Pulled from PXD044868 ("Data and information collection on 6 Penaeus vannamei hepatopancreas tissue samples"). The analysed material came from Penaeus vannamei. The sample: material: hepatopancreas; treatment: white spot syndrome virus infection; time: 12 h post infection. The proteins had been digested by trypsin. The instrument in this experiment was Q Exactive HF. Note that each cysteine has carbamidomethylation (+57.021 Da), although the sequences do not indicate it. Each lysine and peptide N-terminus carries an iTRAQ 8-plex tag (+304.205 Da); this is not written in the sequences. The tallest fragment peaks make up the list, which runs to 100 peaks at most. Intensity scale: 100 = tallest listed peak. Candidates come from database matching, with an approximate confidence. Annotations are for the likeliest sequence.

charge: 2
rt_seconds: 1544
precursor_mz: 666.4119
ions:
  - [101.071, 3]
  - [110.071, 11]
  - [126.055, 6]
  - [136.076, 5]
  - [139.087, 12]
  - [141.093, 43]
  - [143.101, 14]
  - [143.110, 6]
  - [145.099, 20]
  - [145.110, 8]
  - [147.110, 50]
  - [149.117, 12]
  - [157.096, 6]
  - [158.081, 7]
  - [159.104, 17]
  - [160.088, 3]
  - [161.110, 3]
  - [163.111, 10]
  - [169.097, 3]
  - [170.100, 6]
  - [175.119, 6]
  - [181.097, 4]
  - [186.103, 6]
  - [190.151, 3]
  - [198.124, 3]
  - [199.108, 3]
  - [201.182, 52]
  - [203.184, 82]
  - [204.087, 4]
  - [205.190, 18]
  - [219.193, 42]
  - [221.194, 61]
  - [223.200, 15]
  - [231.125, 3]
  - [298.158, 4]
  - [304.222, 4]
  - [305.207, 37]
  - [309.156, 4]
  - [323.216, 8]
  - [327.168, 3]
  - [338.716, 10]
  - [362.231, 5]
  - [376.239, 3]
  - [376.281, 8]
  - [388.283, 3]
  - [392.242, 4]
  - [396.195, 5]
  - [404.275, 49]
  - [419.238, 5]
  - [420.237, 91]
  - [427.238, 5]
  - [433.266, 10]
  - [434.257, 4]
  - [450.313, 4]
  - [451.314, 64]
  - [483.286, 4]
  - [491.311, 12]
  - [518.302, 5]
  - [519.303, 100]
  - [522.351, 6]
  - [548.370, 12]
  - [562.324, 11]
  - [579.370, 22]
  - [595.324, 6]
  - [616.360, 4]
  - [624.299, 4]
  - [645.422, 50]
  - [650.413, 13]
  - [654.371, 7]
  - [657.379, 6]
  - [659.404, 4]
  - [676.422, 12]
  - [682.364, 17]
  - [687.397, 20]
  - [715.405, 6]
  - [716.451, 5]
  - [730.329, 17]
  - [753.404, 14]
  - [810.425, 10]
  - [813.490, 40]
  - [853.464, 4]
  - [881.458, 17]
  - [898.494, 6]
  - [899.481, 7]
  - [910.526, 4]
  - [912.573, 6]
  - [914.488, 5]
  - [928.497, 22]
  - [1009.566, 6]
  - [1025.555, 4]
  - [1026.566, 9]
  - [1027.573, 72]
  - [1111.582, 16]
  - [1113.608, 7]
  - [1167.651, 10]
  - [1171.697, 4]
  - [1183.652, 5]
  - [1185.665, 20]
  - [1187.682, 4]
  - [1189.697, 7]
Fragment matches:
y1: 451.314
y2: 548.370
y3: 645.422
y4: 716.451
y6: 912.573
b1: 420.237
b2: 519.303
b3: 616.360
b4: 687.397
a1: 392.242
a2: 491.311
a4: 659.404
Possible peptides:
- DVPAPPK (prob. 0.95)
Elemental formula: C47[13C]14H102N14[15N]2O16
Theoretical neutral mass: 1330.8070 Da
Precursor error: +1.7 ppm
Bonds covered: 6 of 6
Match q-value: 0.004
Source protein: RRM domain-containing protein (C7M84_015989, A0A423SPB5)
Species: Penaeus vannamei
Observed mass: 1330.809 Da